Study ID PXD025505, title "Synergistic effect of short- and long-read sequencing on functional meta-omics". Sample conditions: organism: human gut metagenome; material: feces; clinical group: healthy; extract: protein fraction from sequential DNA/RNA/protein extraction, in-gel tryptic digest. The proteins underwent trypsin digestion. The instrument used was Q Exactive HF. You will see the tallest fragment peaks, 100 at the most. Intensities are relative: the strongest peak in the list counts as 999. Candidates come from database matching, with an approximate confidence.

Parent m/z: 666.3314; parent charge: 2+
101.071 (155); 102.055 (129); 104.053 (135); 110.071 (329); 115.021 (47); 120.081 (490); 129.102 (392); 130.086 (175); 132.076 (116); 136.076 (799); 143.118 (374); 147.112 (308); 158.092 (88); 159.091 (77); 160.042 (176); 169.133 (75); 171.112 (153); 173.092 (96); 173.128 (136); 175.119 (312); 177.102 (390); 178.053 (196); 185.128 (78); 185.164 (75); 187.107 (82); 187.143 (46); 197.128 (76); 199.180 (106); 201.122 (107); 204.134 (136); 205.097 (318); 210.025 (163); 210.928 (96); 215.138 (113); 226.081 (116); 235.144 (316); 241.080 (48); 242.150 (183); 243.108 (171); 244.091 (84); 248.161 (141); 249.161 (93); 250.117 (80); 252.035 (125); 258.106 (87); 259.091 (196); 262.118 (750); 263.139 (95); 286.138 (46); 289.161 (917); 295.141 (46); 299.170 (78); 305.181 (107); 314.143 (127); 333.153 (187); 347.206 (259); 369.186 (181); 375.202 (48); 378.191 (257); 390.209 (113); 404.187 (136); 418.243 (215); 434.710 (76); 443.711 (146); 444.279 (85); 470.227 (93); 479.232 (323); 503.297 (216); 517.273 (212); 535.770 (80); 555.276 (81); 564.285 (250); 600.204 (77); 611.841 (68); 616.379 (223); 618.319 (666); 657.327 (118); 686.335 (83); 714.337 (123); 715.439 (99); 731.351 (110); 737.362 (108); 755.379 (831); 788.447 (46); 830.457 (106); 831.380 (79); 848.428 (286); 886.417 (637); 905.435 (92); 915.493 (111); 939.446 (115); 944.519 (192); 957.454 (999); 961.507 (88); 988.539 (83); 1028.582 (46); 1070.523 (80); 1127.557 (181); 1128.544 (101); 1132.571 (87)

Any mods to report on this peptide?
None to report.

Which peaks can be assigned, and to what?
y1 +R = 175.119, y3 +GG = 289.161, y4 +D = 404.187, y5 +L = 517.273, y6 +T = 618.319, y7 +H = 755.379, y7++ = 378.191, y8 +M = 886.417, y8++ = 443.711, y9 +A = 957.454, y9++ = 479.232, y10++ +I = 535.770, y11 +G = 1127.557, y11++ = 564.285, b2 +GF = 205.097, b3 +G = 262.118, b4 +I = 375.202, b7 +AMH = 714.337, y1-NH3 = 158.092, y7-H2O = 737.362, y7-H2O++ = 369.186, y8-H2O++ = 434.710, y9-H2O = 939.446, y9-H2O++ = 470.227, y11-H2O++ = 555.276, a2 = 177.102, a4 = 347.206, precursor-H2O++ = 657.327, int GI-CO = 143.118, int GI = 171.112, int IA = 185.128, int TL-CO = 187.143, int TL-H2O = 197.128, int TL = 215.138, int GIA = 242.150, int LDG = 286.138, imm M = 104.053, imm H = 110.071, imm F = 120.081

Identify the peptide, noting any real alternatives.
1. GFGIAMHTLDGGR | 0.99
Likely interfering peptide: EAGMNDVILTGGR/2 at m/z 666.84, with b3 = 258.106, y4 = 390.209, y6 = 616.379, y7 = 715.439, y9 = 944.519, y11 = 1132.571